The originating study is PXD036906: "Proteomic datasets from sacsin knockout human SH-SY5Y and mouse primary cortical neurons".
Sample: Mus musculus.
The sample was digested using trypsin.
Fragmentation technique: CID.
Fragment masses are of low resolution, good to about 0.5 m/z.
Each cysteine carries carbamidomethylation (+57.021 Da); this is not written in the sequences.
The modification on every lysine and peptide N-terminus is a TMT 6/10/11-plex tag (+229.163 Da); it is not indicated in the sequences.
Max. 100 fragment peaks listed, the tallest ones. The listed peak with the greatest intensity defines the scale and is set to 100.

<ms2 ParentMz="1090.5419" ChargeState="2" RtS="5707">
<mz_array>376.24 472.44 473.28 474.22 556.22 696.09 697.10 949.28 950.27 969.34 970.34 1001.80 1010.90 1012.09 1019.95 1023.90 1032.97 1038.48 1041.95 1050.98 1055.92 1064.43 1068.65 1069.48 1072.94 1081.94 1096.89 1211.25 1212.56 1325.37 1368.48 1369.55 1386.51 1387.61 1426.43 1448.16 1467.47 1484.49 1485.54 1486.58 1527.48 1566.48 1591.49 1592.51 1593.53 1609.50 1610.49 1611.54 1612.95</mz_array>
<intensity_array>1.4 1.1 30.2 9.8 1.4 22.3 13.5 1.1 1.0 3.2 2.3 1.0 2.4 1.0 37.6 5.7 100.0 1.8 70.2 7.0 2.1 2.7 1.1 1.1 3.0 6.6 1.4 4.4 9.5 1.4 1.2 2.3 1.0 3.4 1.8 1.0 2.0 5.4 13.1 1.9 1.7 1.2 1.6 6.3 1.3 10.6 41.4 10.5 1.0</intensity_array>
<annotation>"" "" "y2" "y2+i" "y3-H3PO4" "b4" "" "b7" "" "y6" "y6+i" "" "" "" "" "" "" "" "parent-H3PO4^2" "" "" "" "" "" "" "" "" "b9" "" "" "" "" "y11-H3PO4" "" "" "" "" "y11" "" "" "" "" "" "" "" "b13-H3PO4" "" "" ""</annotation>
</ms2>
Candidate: GMYDGPVFDLTTT[Phospho]PK
Est. probability: 70%
Alternatives: GMYDGPVFDLT[Phospho]TTPK (15%); GMYDGPVFDLTT[Phospho]TPK (15%)
Protein match: Dihydropyrimidinase-related protein 3 (Dpysl3, Q62188)
Residues: 497-511
Taxon: Mus musculus